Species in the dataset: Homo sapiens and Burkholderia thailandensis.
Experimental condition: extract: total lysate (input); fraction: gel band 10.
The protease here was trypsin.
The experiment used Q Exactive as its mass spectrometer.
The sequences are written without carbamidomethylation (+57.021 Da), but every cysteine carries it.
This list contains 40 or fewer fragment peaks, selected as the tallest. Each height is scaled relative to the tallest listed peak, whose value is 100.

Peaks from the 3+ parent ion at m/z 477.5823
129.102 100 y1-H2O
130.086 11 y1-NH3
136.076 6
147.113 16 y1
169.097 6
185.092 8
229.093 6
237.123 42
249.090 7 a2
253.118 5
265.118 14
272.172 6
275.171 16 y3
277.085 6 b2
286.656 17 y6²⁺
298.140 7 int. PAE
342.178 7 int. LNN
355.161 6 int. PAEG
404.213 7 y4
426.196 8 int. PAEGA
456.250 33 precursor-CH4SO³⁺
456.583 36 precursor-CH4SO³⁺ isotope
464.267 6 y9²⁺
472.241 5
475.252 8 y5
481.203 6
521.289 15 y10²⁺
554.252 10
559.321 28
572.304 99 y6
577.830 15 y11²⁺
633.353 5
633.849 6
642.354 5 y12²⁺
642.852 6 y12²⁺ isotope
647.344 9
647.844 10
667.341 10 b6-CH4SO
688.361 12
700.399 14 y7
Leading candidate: M[+15.9949]ELNNLKPAEGAK - 99%
Modifications: oxidation on M1
Elemental formula: C60H103N17O21S
Precursor error: +1.1 ppm
Matched intensity: 71%
Bond coverage: 10 of 12
Precursor neutral mass: 1429.725 Da
Order not shown by the fragments: N5-L6, G11-A12